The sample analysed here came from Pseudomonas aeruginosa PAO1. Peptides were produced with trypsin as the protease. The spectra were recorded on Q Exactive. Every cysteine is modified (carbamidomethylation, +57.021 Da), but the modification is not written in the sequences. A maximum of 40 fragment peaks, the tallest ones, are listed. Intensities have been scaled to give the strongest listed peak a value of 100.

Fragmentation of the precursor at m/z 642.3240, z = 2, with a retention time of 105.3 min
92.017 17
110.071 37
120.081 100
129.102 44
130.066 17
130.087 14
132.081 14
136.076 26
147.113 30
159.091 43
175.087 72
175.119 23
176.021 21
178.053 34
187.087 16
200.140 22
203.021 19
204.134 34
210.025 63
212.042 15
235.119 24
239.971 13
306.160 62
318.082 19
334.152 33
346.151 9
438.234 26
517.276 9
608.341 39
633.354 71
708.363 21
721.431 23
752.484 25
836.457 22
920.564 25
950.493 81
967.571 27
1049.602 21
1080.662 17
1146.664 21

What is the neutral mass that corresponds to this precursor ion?
The neutral mass is 1282.633 Da, from (m/z − 1.00728) × 2.

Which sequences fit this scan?
FWNDIGLYQK
Posterior probability: 99%

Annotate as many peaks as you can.
147.113 (y1), 438.234 (y3), 608.341 (y5), 721.431 (y6), 836.457 (y7), 950.493 (y8), 334.152 (b2), 129.102 (y1-H2O), 130.087 (y1-NH3), 306.160 (a2), 120.081 (imm(F)), 136.076 (imm(Y)), 159.091 (imm(W))

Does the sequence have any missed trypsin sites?
None were missed.

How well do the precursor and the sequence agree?
Referenced to the computed m/z of 642.3246, the error is -0.9 ppm.

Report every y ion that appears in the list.
y1, y3, y5, y6, y7 and y8.